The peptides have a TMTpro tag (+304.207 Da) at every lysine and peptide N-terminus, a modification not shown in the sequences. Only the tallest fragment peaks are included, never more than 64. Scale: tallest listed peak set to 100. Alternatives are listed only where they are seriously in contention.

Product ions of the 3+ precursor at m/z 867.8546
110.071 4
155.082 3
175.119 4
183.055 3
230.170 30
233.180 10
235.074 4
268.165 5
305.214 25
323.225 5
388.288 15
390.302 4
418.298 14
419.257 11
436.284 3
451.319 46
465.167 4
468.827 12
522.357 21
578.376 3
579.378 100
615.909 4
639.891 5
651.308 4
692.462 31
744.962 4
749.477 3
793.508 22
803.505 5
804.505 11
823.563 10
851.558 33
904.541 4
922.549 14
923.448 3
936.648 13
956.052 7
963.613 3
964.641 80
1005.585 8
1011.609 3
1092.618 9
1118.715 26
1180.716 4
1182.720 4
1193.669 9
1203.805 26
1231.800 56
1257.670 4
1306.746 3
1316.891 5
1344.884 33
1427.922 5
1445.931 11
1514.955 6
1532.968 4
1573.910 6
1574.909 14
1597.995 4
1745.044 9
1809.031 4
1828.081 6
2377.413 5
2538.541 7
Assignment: NKLPGLITSM[+15.9949]ETIGAK
Probability: 0.99
Runners-up: nothing close
Modifications: oxidation on M10 | Elemental formula: C97[13C]21H204N22[15N]6O33S | Calculated monoisotopic mass: 2600.5393 Da | Backbone bonds with an ion: 14 of 15 | Observed mass: 2600.542 Da | Stretches of unproven order: P4-G5
Annotation: 451.32 [y1], 522.36 [y2], 579.38 [y3], 692.46 [y4], 793.51 [y5], 922.55 [y6], 1257.67 [y9], 419.26 [b1], 851.56 [b2], 964.64 [b3], 1118.72 [b5], 1231.80 [b6], 1344.88 [b7], 1445.93 [b8], 1532.97 [b9], 1809.03 [b11], 904.54 [y6-H2O], 1005.59 [y7-CH4SO], 1092.62 [y8-CH4SO], 1193.67 [y9-CH4SO], 1306.75 [y10-CH4SO], 1573.91 [y13-CH4SO], 1427.92 [b8-H2O], 1514.96 [b9-H2O], 1745.04 [b11-CH4SO], 823.56 [a2], 936.65 [a3], 1203.81 [a6], 1316.89 [a7], 155.08 [int PG], 235.07 [int SM[+15.9949]], 268.17 [int LPG], 465.17 [int TSM[+15.9949]E], 305.21 [tag ion]

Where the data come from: The material is from Mus musculus. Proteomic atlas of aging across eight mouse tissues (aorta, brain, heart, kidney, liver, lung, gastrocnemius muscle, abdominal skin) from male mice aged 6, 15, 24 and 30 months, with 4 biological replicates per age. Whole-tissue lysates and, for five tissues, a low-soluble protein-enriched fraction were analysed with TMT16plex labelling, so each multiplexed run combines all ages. Experimental condition: strain: C57BL/6J; genotype: wild type; mixed in run: ages 6, 15, 24 and 30 months. Proteolysis: trypsin. For these measurements the instrument was Orbitrap Fusion Lumos.